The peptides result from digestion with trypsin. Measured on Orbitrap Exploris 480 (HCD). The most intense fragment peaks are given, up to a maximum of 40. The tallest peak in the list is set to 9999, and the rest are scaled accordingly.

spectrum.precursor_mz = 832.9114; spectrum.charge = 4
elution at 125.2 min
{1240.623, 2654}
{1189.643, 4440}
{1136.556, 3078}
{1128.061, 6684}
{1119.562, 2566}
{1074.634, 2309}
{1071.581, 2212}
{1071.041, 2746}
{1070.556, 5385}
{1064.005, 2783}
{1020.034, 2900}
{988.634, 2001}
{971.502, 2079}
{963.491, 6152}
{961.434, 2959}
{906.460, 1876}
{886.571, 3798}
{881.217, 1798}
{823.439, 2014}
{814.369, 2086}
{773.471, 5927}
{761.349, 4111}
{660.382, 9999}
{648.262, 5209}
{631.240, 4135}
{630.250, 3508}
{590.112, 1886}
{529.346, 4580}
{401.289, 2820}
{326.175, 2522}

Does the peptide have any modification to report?
No.

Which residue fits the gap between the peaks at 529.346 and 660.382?
Gap of 131.036 observed, consistent with residue mass 131.040 for methionine (M).

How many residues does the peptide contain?
29 residues long.

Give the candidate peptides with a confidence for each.
QAFDDAIAELDTLNEDSYKDSTLIMQLLR
Estimated confidence: confident, 99%
Other candidates: n/a

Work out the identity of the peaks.
401.289,y3
529.346,y4
630.250,b6-H2O
631.240,b6-NH3
648.262,b6
660.382,y5
761.349,b7
773.471,y6
814.369,b8-H2O
886.571,y7
906.460,y15²⁺
961.434,b9
963.491,y16²⁺
1020.034,y17²⁺
1070.556,y18²⁺
1074.634,y9
1119.562,y19-NH3²⁺
1128.061,y19²⁺
1189.643,y10
1240.623,y21-NH3²⁺

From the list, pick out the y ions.
y3, y4, y5, y6, y7, y9, y10, y15, y16, y17, y18 and y19.

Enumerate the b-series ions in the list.
b6, b7 and b9.

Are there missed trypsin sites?
1; cleavage was missed after K19.

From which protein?
14-3-3 protein eta (Ywhah, P68510), residues 199 to 227.